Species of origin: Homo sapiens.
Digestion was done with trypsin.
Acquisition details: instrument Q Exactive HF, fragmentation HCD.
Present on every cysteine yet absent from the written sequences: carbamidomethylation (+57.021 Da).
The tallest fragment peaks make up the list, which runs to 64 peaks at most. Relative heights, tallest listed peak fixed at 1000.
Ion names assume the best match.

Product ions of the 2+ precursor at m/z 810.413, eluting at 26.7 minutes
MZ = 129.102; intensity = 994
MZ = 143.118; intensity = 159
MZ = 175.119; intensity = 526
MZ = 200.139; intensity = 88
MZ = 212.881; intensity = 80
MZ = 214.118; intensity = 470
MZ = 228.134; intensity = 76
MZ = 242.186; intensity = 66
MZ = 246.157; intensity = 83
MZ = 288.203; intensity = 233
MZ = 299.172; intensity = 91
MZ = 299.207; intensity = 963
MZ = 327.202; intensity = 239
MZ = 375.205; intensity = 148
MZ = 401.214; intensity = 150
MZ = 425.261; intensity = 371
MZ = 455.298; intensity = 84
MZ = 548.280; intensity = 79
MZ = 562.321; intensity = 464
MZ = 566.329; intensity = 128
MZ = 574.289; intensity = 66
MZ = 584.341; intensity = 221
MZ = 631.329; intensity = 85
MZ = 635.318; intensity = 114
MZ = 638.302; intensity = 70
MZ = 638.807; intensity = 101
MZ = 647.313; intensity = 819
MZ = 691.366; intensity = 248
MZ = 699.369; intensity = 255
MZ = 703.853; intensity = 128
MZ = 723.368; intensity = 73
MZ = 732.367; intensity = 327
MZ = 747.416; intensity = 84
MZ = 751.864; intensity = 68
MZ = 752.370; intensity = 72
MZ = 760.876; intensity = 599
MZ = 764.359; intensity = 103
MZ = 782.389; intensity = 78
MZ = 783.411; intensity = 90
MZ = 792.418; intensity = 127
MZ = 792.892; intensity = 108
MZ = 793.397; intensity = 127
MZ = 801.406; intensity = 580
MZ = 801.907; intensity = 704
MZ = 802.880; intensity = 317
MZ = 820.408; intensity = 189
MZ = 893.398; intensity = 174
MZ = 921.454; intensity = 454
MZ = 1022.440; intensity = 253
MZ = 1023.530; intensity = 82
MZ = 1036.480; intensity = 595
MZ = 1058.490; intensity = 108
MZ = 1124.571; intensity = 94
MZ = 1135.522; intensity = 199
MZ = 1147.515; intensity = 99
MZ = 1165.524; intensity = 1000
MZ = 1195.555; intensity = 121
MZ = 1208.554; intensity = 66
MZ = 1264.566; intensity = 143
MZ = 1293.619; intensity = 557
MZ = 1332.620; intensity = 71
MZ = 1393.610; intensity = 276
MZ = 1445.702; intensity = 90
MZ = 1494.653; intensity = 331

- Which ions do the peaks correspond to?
  175.119,y1+ +R
288.203,y2+ +L
425.261,y3+ +H
562.321,y4+ +H
691.366,y5+ +E
820.408,y6+ +E
921.454,y7+ +T
1036.480,y8+ +D
1165.524,y9+ +E
1293.619,y10+ +K
647.313,y10++
703.853,y11++ +I
732.367,y12++ +G
760.876,y13++ +G
214.118,b3+ +VGG
327.202,b4+ +I
455.298,b5+ +K
584.341,b6+ +E
699.369,b7+ +D
1195.555,b11+
1332.620,b12+ +H
1445.702,b13+ +L
1147.515,y9-H2O+
638.302,y10-H2O++
751.864,y13-H2O++
752.370,y13-NH3++
566.329,b6-H2O+
129.102,a2+
299.207,a4+
801.406,p-H2O++
228.134,GGI internal
242.186,IK internal
638.807,y10-H2O++ 13C
801.907,p-H2O++ 13C

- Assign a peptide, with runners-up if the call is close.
  VGGIKEDTEEHHLR
Match confidence: almost certain
Alternatives: n/a